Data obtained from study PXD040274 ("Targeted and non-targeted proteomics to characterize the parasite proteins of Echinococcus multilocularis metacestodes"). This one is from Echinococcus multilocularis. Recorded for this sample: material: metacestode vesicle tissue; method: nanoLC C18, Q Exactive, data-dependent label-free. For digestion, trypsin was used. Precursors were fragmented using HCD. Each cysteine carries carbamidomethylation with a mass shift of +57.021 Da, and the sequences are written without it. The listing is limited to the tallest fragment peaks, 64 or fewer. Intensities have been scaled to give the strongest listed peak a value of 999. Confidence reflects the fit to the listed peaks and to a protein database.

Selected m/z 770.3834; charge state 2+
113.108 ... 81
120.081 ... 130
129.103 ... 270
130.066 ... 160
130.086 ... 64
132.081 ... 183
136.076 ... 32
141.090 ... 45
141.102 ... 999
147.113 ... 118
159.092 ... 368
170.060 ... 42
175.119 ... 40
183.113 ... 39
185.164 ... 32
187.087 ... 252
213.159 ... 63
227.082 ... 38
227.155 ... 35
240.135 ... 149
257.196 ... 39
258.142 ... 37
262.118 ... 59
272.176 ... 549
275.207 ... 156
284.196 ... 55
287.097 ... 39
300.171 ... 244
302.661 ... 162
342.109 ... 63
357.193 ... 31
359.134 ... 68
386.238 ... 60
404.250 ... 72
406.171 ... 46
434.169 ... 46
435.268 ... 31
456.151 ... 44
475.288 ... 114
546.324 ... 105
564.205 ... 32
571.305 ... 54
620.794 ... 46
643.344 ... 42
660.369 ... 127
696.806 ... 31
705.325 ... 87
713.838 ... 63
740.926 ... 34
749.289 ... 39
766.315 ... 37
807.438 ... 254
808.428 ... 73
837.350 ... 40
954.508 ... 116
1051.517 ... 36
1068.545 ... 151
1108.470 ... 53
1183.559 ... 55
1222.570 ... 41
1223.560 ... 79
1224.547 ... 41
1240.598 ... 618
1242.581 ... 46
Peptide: LWGDNFFNAAEKK (very high)
Modified residues: none | Monoisotopic mass: 1538.7518 Da | Intensity explained: 56% | Cleavages seen: 12 of 12 | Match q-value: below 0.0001 | Source protein: Elongation factor 2 (EmuJ_000865300, A0A068Y960) | Position in protein: 255-267 | Observed mass: 1538.752 Da
Fragment matches:
* 147.113 = y1
* 275.207 = y2
* 404.250 = y3
* 475.288 = y4
* 546.324 = y5
* 660.369 = y6
* 807.438 = y7
* 954.508 = y8
* 1068.545 = y9
* 1240.598 = y11
* 620.794 = y11(2+)
* 713.838 = y12(2+)
* 300.171 = b2
* 357.193 = b3
* 129.103 = y1-H2O
* 130.086 = y1-NH3
* 257.196 = y2-H2O
* 386.238 = y3-H2O
* 643.344 = y6-NH3
* 1051.517 = y9-NH3
* 1223.560 = y11-NH3
* 705.325 = y12-NH3(2+)
* 272.176 = a2
* 262.118 = internal NF
* 287.097 = internal GDN
* 359.134 = internal WGD
* 434.169 = internal GDNF
* 120.081 = Imm-F
* 159.092 = Imm-W